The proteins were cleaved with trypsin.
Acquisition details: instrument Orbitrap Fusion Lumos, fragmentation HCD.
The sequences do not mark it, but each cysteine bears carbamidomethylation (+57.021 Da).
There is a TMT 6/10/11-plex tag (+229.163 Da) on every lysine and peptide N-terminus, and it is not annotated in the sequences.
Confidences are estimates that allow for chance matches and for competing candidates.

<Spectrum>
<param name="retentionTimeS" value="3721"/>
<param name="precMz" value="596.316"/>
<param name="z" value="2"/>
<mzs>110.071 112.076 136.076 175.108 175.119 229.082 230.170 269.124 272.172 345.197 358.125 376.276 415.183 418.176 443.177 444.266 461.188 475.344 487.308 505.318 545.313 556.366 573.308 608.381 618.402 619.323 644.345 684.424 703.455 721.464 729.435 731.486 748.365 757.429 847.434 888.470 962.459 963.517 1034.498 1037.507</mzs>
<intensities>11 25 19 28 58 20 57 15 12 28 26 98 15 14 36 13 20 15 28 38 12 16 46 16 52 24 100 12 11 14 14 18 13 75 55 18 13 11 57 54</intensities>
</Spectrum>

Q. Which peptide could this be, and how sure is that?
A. {"DVEALMER": 0.99}

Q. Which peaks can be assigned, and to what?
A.
175.12,y1
230.17,intact tag
345.20,b1
418.18,y3-NH3
444.27,b2
545.31,a3
573.31,b3
619.32,y5
644.35,b4
729.44,a5
748.37,y6
757.43,b5
847.43,y7
888.47,b6

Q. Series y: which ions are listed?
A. y1, y5, y6 and y7.

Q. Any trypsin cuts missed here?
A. Zero.

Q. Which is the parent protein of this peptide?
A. Sestrin-2 (SESN2, P58004, Homo sapiens), residues 257 to 264 (shared; other genes: 1).